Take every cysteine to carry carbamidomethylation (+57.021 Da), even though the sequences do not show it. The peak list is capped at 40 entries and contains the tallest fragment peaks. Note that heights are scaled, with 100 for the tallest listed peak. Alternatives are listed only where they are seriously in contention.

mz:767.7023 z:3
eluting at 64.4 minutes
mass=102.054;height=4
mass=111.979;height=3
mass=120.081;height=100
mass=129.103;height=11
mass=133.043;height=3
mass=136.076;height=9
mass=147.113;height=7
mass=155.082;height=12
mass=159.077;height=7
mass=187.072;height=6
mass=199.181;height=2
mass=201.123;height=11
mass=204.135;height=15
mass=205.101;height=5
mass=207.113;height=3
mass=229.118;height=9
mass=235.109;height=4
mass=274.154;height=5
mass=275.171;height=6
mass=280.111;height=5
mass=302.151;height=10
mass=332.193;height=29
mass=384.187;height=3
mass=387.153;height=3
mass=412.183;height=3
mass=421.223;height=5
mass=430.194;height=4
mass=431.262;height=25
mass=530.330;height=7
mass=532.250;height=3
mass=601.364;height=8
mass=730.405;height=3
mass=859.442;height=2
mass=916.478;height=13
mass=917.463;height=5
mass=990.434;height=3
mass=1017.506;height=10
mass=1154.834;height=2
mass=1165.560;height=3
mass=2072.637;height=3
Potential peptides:
- VEGSGVCFPGFFTGEEAVVGAGK: very high, 99%
Modifications: only the fixed ones | Monoisotopic mass: 2300.0783 Da | Intensity explained: 82% | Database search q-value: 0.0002 | Source protein: Glycine reductase complex proprotein GrdE2 (grdE-2, S6A1E5) | Observed mass: 2300.085 Da | Order not fixed by the main ion series: V1-E2, G3-G5, V6-G10, F11-T13, G14-E15
Annotation: imm E = 102.054, imm F = 120.081, y(1)-H2O = 129.103, imm C(cam) = 133.043, y(1) = 147.113, internal PG = 155.082, internal TG = 159.077, internal EG = 187.072, a(2) = 201.123, y(2) = 204.135, b(2) = 229.118, y(3) = 275.171, internal FPG = 302.151, y(4) = 332.193, internal GEEA = 387.153, b(5)-H2O = 412.183, y(9)-H2O 2+ = 421.223, b(5) = 430.194, y(5) = 431.262, y(6) = 530.330, y(7) = 601.364, y(8) = 730.405, y(10) = 916.478, b(10) = 990.434

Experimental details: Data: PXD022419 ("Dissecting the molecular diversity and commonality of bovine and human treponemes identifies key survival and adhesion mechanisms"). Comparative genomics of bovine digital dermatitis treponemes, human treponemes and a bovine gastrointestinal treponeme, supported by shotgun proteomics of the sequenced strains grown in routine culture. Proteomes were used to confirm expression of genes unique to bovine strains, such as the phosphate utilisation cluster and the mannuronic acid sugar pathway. Proteins were subjected to digestion with trypsin. The peptides were measured on Q Exactive.